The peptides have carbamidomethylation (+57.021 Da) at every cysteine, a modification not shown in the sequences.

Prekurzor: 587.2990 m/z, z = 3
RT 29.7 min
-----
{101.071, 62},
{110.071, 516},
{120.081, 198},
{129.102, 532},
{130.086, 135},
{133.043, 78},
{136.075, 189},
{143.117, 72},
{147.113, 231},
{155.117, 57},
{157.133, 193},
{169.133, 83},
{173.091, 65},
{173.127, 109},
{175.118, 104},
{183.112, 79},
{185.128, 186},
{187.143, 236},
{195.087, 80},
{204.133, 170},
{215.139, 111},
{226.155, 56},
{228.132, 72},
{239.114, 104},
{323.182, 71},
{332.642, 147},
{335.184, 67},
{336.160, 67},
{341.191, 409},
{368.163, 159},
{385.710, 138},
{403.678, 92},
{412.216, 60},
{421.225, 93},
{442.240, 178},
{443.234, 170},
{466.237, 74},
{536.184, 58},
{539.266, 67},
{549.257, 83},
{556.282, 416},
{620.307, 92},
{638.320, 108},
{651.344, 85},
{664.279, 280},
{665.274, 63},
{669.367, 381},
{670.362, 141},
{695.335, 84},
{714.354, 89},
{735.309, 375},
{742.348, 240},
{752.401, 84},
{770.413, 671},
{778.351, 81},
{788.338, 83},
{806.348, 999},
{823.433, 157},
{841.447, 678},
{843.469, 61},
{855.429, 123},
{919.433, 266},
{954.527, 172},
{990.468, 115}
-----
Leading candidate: KCM(ox)LDAALATLNTHGK
Estimated confidence: 0.99
Other contenders: none in contention
Modified residues: oxidation on M3 | Elemental formula: C73H126N22O24S2 | Share of listed intensity explained: 82% | Bonds covered: 12 of 15 | Source protein: Stalled ribosome sensor GCN1 (GCN1, Q92616) | Order not shown by the fragments: K1-L4
Assigned peaks: 110.071 [imm. H]; 129.102 [y1-H2O]; 130.086 [y1-NH3]; 133.043 [imm. C(cam)]; 147.113 [y1]; 157.133 [internal AL-CO]; 173.091 [internal AT]; 185.128 [internal AL]; 187.143 [internal TL-CO]; 195.087 [internal HG]; 204.133 [y2]; 215.139 [internal TL]; 228.132 [internal LN]; 239.114 [internal TH]; 323.182 [y3-H2O]; 332.642 [b5(2+)]; 335.184 [y6(2+)]; 341.191 [y3]; 368.163 [b6(2+)]; 385.710 [y7(2+)]; 403.678 [b7(2+)]; 421.225 [y8(2+)]; 442.240 [y4]; 466.237 [internal LNTH]; 536.184 [internal CM(ox)LD]; 549.257 [b4]; 556.282 [y5]; 664.279 [b5]; 669.367 [y6]; 735.309 [b6]; 742.348 [b7-CH4SO]; 752.401 [y7-H2O]; 770.413 [y7]; 778.351 [a7]; 788.338 [b7-H2O]; 806.348 [b7]; 823.433 [y8-H2O]; 841.447 [y8]; 855.429 [b8-CH4SO]; 919.433 [b8]; 954.527 [y9]; 990.468 [b9]

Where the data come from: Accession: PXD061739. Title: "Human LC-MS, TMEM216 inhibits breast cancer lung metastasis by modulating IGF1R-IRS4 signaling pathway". Sample: Homo sapiens. The sample: strain: 293FT; material: cells; genotype: Flag-TMEM216 expression; treatment: Flag pull-down, bait TMEM216; extract: anti-Flag affinity eluate, SDS-PAGE gel band. Protein cleavage by trypsin. The instrument in this experiment was Q Exactive; ions were fragmented by HCD.